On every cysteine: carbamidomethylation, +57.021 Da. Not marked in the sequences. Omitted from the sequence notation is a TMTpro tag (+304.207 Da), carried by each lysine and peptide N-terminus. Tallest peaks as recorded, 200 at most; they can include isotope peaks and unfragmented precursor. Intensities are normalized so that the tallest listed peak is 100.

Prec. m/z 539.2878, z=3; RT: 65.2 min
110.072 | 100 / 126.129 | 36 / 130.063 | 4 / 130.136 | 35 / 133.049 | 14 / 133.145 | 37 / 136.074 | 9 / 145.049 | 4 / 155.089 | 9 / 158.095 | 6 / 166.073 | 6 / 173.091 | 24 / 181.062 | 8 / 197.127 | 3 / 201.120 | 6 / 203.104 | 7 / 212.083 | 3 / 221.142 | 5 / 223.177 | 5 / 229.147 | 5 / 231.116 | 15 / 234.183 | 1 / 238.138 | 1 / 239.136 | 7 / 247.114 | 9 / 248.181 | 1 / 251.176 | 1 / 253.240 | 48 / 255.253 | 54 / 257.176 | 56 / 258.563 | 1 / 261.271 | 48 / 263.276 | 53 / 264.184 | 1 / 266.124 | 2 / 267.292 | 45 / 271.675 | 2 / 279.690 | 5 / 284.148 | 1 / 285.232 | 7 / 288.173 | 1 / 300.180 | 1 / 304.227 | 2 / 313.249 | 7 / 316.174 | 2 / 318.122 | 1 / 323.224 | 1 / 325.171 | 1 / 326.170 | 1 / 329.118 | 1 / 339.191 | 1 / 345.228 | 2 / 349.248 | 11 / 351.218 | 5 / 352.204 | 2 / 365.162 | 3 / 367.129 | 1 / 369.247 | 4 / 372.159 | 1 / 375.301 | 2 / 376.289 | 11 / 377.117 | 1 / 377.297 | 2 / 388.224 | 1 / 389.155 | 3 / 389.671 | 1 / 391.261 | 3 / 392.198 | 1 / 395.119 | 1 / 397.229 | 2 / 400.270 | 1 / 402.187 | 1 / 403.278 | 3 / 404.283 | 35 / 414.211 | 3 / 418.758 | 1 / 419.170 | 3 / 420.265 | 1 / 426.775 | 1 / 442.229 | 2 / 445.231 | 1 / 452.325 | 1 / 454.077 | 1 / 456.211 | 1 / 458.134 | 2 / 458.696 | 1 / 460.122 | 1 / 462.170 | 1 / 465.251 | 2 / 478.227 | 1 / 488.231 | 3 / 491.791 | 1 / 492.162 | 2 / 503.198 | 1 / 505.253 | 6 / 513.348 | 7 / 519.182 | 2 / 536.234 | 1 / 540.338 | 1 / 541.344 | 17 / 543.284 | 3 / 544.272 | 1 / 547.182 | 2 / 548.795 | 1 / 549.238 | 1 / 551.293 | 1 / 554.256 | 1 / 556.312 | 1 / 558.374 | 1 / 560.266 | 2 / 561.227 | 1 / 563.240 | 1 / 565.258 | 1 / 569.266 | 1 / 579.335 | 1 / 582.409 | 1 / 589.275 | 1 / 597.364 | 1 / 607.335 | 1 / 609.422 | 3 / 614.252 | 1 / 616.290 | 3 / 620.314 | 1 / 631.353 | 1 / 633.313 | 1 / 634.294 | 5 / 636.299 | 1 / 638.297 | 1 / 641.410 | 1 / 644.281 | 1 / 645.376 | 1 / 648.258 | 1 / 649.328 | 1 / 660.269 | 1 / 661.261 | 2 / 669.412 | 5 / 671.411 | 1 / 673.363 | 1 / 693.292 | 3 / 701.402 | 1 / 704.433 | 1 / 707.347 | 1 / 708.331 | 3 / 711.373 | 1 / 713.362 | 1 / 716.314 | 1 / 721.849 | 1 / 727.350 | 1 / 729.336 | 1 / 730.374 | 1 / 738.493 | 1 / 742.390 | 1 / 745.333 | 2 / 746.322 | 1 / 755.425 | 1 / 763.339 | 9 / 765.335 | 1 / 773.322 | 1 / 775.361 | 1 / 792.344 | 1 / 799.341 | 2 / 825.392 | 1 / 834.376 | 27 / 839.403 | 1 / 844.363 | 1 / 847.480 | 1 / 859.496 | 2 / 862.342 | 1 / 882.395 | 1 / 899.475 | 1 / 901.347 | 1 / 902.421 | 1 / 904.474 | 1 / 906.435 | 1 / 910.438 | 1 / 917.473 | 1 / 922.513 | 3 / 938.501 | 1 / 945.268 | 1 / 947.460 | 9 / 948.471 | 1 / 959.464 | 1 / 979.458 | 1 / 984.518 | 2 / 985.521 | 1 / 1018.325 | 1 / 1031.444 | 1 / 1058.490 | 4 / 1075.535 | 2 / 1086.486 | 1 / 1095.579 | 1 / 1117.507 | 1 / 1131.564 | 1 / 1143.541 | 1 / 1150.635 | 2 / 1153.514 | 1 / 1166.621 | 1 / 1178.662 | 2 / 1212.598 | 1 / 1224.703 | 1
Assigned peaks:
345.228	y3+
505.253	y4+
634.294	y5+
763.339	y6+
834.376	y7+
947.460	y8+
1075.535	y9+
1212.598	y10+
404.283	b1+
541.344	b2+
669.412	b3+
491.791	b6++
556.312	b7++
158.095	y1-NH3+
488.231	y4-NH3+
616.290	y5-H2O+
745.333	y6-H2O+
746.322	y6-NH3+
1058.490	y9-NH3+
418.758	b5-NH3++
376.289	a1+
513.348	a2+
641.410	a3+
442.229	int(QIAE)
110.072	imm. H
126.129	reporter
130.136	reporter
133.145	reporter
948.471	y8+ M+1
Top hit: VHQIAEECGLR - 99%
Theoretical neutral mass: 1614.8473 Da
Precursor error: -3.5 ppm
Share of listed intensity explained: 36%
Protein match: DNA-binding protein SMUBP-2 (Ighmbp2, G3IEZ7)
Taxon: Cricetulus griseus
Order taken from the database: G9-R11

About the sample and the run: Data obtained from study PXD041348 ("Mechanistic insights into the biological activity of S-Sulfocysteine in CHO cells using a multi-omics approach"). The material is from Cricetulus griseus. Conditions of this sample: run type: fraction series; strain: CHO-K1 GS; material: cells; extract: tryptic peptides, high pH reversed-phase fraction; fraction: fraction 2. Digested with trypsin. MS/MS acquired on timsTOF Pro.